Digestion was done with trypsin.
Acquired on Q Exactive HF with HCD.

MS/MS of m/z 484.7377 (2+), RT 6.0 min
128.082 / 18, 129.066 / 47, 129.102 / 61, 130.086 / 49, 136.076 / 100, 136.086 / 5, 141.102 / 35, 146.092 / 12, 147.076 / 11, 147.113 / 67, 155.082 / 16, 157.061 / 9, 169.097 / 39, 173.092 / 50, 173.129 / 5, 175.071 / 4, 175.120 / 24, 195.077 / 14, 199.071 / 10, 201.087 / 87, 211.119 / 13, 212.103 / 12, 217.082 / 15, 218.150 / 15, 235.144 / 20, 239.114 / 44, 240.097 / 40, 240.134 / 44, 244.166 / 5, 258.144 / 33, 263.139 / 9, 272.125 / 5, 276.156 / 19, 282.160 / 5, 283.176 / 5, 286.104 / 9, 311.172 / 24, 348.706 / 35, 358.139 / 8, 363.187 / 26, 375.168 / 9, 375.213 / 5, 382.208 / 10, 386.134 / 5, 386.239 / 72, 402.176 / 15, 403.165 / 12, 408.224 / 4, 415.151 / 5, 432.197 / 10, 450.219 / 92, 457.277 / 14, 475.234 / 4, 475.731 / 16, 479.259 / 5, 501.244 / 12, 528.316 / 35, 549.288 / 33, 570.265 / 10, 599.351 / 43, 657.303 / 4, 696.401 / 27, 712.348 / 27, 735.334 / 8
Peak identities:
| m/z | ion |
|---|---|
| 147.113 | y_1 |
| 276.156 | y_2 |
| 363.187 | y_3 |
| 450.219 | y_4 |
| 549.288 | y_5 |
| 712.348 | y_6 |
| 129.102 | y_1-18 |
| 130.086 | y_1-17 |
| 258.144 | y_2-18 |
| 239.114 | b_2-18 |
| 240.097 | b_2-17 |
| 402.176 | b_3-18 |
| 403.165 | b_3-17 |
| 501.244 | b_4-18 |
| 475.731 | precursor-18(2+) |
| 136.076 | immonium Y |
Leading candidate: QQYVSSEK
Probability correct: 0.99
Mods: none
Chemical formula: C41H65N11O16
Intensity explained: 42%
Backbone bonds with an ion: 6 of 7
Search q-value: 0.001
Measured neutral mass: 967.461 Da